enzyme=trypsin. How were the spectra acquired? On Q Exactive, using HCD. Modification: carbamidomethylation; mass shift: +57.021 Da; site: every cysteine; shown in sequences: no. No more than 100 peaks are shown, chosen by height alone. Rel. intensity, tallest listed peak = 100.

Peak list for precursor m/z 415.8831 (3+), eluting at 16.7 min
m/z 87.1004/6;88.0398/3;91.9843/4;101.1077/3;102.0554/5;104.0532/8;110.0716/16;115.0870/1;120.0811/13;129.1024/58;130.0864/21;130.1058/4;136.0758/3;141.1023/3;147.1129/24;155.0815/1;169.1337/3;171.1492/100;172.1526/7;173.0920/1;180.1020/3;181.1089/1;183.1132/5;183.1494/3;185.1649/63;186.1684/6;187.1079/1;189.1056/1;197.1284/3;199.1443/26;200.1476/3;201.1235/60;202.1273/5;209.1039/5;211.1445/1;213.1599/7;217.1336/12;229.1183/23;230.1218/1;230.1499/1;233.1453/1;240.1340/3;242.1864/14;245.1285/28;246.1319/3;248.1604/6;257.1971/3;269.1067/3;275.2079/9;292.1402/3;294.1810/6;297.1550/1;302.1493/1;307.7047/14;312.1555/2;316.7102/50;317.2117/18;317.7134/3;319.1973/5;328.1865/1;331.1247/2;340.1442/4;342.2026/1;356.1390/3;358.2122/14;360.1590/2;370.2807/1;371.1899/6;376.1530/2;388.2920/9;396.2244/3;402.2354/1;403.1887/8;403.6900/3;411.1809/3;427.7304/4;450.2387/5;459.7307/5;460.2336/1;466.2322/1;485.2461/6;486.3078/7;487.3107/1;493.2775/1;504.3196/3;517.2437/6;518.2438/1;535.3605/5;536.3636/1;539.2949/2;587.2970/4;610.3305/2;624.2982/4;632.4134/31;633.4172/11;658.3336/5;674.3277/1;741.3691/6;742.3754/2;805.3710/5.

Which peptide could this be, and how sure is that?
VIDLM[+15.9949]AHMATK
Match confidence: 95%
Competing matches: none found

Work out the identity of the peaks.
* 88.0398 = D immonium
* 101.1077 = K immonium
* 104.0532 = M immonium
* 110.0716 = H immonium
* 129.1024 = y1-H2O
* 130.0864 = y1-NH3
* 130.1058 = y1-H2O M+1
* 147.1129 = y1
* 185.1649 = a2
* 186.1684 = a2 M+1
* 213.1599 = b2
* 230.1499 = y2-H2O
* 248.1604 = y2
* 319.1973 = y3
* 328.1865 = b3
* 340.1442 = int AHM
* 342.2026 = int IDL
* 356.1390 = int M[+15.9949]AH
* 371.1899 = y7-CH4SO++
* 376.1530 = int DLM[+15.9949]
* 403.1887 = y7++
* 403.6900 = y7++ M+1
* 411.1809 = int AHMA
* 427.7304 = y8-CH4SO++
* 450.2387 = y4
* 459.7307 = y8++
* 460.2336 = y8++ M+1
* 485.2461 = y9-CH4SO++
* 517.2437 = y9++
* 587.2970 = y5
* 658.3336 = y6
* 741.3691 = y7-CH4SO
* 742.3754 = y7-CH4SO M+1
* 805.3710 = y7

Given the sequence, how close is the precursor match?
+1.4 ppm, based on a calculated m/z of 415.8825.

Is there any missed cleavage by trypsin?
Zero missed sites.

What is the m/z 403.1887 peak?
The m/z 403.1887 peak is y7++, meaning the last 7 residues (MAHMATK), charge 2+.

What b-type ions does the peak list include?
b2 and b3.